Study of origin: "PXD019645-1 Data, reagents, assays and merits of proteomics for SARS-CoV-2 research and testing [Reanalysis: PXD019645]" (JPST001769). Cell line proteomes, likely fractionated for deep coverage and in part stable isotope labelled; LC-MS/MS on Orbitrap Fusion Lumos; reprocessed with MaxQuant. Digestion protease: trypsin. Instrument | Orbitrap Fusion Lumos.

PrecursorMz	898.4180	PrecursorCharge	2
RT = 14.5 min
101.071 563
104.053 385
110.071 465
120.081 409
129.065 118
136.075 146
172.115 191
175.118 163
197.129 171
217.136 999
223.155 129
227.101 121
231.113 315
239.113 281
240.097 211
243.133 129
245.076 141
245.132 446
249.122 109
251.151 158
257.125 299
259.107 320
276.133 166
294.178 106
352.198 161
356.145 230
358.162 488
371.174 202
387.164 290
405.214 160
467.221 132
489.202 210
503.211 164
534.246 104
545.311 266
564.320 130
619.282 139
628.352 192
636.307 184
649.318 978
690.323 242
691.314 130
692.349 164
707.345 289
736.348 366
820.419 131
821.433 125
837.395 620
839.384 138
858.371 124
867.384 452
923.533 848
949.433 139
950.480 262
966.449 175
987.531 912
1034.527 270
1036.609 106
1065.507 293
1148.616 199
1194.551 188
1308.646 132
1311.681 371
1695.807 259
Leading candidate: MLEDLEDLTSPEEFK
How sure: 99%
Other candidates: none
Modifications: none
Elemental formula: C78H122N16O30S
Calculated monoisotopic mass: 1794.8233 Da
Bond coverage: 9 of 14
Measured neutral mass: 1794.821 Da
Residues whose order the peaks leave open: M1-L2, E3-D4, P11-E13, F14-K15
Peak labels: {"y2": 294.178, "y5": 649.318, "y6": 736.348, "y7": 837.395, "y8": 950.480, "y9": 1065.507, "y10": 1194.551, "b2": 245.132, "b4": 489.202, "y3-H2O": 405.214, "a2": 217.136, "int PEE": 356.145, "int LED": 358.162, "int PEEF": 503.211, "Imm-M": 104.053, "Imm-F": 120.081}